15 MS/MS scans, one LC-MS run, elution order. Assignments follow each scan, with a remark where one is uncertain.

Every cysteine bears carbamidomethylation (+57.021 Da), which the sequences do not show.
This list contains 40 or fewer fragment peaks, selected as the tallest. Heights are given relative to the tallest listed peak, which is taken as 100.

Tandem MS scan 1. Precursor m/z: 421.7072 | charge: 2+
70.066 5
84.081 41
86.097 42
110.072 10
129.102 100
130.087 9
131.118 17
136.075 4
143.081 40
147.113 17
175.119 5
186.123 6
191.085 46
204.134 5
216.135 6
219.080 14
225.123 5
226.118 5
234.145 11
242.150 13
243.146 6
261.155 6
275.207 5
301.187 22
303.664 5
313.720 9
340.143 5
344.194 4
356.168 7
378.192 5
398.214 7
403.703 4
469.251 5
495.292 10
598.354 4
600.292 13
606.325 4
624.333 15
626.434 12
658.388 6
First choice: SMEGYKK (probable, 90%)
Molecular formula: C36H59N9O12S | Error: -0.6 ppm | Protein: Tetraspanin (100121443, A0A7M7GA53) | Location: 126-132
Interpreted peaks: imm(K-NH3) 84.081; y1-H2O 129.102; y1-NH3 130.087; imm(Y) 136.075; y1 147.113; a2 191.085; b2 219.080; y2 275.207; y5-H2O(2+) 303.664; b6-NH3(2+) 340.143; y6(2+) 378.192; y4 495.292; y5-H2O 606.325; y5 624.333

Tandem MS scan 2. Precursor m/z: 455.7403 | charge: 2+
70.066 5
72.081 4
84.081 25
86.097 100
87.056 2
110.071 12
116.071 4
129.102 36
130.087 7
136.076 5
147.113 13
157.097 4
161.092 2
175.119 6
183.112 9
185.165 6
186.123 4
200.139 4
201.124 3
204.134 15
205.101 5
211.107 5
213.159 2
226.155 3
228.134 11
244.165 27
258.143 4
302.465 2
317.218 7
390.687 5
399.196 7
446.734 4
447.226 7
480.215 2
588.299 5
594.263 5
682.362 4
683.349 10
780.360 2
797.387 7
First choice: INFIM(ox)EK (uncertain, 45%) or anything else (uncertain, 55%)
Interpreted peaks: imm(K-NH3) 84.081; imm(L/I) 86.097; imm(N) 87.056; y1-H2O 129.102; y1-NH3 130.087; y1 147.113; a2 200.139; b2-NH3 211.107; b2 228.134; y2-H2O 258.143; y6-NH3(2+) 390.687; y6(2+) 399.196; prec-H2O(2+) 446.734; prec-NH3(2+) 447.226; y5 683.349; y6-NH3 780.360; y6 797.387

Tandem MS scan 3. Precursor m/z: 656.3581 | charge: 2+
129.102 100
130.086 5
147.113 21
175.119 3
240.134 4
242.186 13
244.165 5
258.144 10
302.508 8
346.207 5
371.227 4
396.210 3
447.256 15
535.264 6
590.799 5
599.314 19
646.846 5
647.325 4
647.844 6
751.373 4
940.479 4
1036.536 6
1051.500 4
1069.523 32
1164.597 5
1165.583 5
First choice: unidentified
Some peaks fit a peptide that may have been co-isolated: LKEENHLTAQK [z=2] - y1 147.113; b2 242.186; y3 346.207; b3 371.227; y4 447.256; b6 751.373; y8 940.479; b9 1036.536; y9 1069.523; b10 1164.597

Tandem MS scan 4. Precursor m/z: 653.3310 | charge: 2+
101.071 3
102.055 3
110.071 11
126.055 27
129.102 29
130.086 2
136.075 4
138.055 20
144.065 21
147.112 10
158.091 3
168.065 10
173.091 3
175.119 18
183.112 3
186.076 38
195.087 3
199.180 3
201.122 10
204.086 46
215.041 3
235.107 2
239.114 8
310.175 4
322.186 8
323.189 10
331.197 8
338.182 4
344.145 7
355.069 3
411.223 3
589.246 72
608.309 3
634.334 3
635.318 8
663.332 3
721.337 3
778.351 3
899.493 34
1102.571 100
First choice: no peptide assigned

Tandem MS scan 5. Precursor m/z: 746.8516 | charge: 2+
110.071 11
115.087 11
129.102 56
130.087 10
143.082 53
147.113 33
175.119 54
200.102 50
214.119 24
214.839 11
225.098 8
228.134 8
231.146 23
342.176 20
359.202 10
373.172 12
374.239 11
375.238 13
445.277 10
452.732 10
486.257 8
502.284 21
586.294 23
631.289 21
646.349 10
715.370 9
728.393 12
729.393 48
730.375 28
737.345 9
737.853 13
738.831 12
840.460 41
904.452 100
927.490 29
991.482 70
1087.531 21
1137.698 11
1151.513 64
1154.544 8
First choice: unassigned

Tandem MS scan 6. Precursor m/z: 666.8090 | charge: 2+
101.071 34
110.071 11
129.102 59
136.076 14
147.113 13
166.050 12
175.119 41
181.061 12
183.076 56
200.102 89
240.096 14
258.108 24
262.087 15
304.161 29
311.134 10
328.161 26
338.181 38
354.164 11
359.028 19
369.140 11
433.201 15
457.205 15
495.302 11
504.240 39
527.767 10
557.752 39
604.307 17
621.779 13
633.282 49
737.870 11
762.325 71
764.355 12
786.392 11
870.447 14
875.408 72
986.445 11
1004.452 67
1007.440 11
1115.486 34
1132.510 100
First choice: no peptide assigned
Some peaks fit a peptide that may have been co-isolated: AQQELEEAEER [z=2] - y1 175.119; b2 200.102; y2 304.161; b3 328.161; y3 433.201; b4 457.205; y4 504.240; y5 633.282; y6 762.325; y7 875.408; y8 1004.452; y9 1132.510

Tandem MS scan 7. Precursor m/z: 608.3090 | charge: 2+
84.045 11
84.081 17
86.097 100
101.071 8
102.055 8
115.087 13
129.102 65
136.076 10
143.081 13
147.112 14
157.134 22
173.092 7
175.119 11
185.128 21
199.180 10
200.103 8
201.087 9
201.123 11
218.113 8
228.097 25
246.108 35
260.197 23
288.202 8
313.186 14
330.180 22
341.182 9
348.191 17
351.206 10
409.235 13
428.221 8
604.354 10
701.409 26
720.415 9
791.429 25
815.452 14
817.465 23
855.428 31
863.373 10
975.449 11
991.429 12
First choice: unidentified

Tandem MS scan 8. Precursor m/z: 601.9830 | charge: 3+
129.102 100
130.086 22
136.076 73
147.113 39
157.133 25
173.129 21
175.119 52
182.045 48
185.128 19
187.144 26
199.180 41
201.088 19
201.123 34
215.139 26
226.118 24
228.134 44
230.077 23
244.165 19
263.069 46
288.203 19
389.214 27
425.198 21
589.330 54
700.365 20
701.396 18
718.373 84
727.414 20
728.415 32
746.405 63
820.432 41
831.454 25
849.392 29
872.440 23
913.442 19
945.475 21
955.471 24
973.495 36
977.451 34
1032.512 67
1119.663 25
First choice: unidentified

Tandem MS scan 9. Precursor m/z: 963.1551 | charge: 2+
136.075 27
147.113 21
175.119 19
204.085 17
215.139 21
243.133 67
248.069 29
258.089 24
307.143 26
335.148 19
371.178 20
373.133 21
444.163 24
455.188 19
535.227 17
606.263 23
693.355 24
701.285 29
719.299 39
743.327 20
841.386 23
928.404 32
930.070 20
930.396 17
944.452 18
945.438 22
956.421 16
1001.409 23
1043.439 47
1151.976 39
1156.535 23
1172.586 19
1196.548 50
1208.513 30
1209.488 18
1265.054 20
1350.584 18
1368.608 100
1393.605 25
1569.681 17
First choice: no confident match

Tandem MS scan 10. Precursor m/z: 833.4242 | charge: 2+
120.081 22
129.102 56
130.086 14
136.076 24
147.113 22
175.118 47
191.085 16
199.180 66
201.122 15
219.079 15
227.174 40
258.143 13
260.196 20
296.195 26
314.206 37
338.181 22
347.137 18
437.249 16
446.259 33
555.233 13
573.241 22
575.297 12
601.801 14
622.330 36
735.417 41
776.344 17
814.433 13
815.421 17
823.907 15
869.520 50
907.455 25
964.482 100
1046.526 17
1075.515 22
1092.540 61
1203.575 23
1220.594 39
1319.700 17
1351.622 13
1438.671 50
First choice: unidentified
Some peaks fit a peptide that may have been co-isolated: IISMQQGGDLGQVYR [z=2] - y1 175.118; b2 227.174; b3 314.206; y2 338.181; y3 437.249; y5 622.330; y6 735.417; y9 964.482; y10 1092.540; y11 1220.594; y13 1438.671

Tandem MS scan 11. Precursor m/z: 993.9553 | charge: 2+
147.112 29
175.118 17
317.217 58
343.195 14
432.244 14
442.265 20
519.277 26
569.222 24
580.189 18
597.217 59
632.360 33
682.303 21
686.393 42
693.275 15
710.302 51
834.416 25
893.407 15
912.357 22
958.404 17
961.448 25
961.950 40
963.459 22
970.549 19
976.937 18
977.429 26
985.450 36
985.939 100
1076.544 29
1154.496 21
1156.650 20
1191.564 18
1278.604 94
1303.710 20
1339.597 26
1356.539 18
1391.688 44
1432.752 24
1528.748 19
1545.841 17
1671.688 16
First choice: no reliable match
Some peaks fit a peptide that may have been co-isolated: CANNHISDLESDLSDGLK [z=2] - y1 147.112; y3 317.217; y4 432.244; y5 519.277; b5 597.217; y6 632.360; b6 710.302; y8 834.416; b8 912.357; y9 963.459; y10 1076.544; b10 1154.496; y12 1278.604; y13 1391.688; y14 1528.748; b15 1671.688

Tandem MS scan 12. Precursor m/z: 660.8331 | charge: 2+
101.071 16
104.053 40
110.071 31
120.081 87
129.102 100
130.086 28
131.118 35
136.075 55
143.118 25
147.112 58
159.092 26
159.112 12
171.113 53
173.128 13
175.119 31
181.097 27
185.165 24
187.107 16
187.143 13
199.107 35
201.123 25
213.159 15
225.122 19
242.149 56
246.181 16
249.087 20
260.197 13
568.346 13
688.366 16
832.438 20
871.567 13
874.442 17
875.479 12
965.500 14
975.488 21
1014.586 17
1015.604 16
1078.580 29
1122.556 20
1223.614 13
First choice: PTFTWNVDNVK (probable, 90%)
Molecular formula: C61H89N15O18 | Error: +0.5 ppm
Interpreted peaks: imm(F) 120.081; y1-H2O 129.102; y1-NH3 130.086; y1 147.112; imm(W) 159.092; a2 171.113; b2-H2O 181.097; b2 199.107; y2 246.181; y6 688.366; y7 874.442; y8 975.488; y9 1122.556; y10 1223.614

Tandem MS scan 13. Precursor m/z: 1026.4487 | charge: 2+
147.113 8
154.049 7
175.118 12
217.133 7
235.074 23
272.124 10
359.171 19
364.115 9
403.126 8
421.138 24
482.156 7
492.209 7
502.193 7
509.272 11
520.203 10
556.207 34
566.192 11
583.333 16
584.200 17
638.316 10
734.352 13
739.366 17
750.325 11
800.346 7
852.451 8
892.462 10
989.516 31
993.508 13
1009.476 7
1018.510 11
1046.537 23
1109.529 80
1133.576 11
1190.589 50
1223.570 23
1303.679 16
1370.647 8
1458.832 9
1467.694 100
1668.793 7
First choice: unassigned
Some peaks fit a peptide that may have been co-isolated: SM(ox)EGYPFNPCLTEAQYK [z=2] - y1 147.113; b2 235.074; b3 364.115; b4 421.138; y4 509.272; b5 584.200; y5 638.316; y6 739.366; y7 852.451; y9 1109.529; y10 1223.570; y11 1370.647; y12 1467.694

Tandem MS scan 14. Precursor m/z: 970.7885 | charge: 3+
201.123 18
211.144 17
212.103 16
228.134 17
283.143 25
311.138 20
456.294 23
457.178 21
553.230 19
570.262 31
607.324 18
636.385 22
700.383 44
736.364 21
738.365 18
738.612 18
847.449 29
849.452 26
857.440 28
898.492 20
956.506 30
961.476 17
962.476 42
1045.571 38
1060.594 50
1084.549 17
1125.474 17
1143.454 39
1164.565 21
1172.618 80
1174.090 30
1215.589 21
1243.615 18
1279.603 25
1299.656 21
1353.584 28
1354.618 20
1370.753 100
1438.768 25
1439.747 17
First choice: no confident match
Some peaks fit a peptide that may have been co-isolated: EVVCHGMNSEPIYIDTTDFPM(ox)PAIR [z=3] - y4 456.294; y6 700.383; y7 847.449; y8 962.476; b10 1143.454; y10 1164.565; y11 1279.603; b12 1353.584

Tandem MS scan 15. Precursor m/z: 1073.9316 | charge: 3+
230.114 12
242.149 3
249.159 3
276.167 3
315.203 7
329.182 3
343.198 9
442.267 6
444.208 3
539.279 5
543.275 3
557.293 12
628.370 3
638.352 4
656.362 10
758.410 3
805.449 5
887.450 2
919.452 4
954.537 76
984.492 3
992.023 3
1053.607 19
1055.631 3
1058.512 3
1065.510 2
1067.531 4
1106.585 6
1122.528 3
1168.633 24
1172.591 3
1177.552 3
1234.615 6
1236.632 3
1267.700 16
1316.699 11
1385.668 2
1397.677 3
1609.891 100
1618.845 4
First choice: unidentified

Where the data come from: Sample: Nasonia vitripennis. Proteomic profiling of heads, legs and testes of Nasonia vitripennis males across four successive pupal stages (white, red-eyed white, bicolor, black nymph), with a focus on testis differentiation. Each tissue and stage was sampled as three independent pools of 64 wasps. Digest: trypsin. Instrument for these spectra: Q Exactive HF.